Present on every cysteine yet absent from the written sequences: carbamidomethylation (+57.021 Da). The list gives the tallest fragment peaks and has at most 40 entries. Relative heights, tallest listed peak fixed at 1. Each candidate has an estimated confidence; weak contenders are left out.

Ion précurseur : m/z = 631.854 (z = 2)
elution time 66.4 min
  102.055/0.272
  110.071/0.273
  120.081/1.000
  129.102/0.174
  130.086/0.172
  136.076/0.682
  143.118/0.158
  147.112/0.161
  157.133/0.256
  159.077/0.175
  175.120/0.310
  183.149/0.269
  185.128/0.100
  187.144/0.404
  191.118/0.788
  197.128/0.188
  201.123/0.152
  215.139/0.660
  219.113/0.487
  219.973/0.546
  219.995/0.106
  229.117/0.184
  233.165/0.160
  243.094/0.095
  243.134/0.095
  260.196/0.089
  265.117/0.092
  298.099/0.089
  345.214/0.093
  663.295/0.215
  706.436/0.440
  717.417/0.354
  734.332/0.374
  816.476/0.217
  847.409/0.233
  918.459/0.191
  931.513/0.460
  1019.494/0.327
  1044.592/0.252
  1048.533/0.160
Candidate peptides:
- AFIDVSGLAELK 0.99
Modifications: none
Elemental formula: C58H95N13O18
Cleavages seen: 6 of 11
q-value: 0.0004
Organism: Drosophila melanogaster
Order not shown by the fragments: A1-F2, S6-E10
Marked peaks:
ion	m/z
y1+	147.112
y2+	260.196
y7+	717.417
y8+	816.476
y9+	931.513
y10+	1044.592
b2+	219.113
y1-H2O+	129.102
y1-NH3+	130.086
a2+	191.118
E immonium	102.055
F immonium	120.081

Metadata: Sample from Drosophila melanogaster. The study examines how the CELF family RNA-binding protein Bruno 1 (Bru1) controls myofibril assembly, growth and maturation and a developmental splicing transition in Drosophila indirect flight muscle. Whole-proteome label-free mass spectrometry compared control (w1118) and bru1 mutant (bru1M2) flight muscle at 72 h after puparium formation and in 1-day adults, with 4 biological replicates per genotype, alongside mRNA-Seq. Sample conditions: material: flight muscle. Cleaved with trypsin. Which instrument and fragmentation? Q Exactive HF and HCD.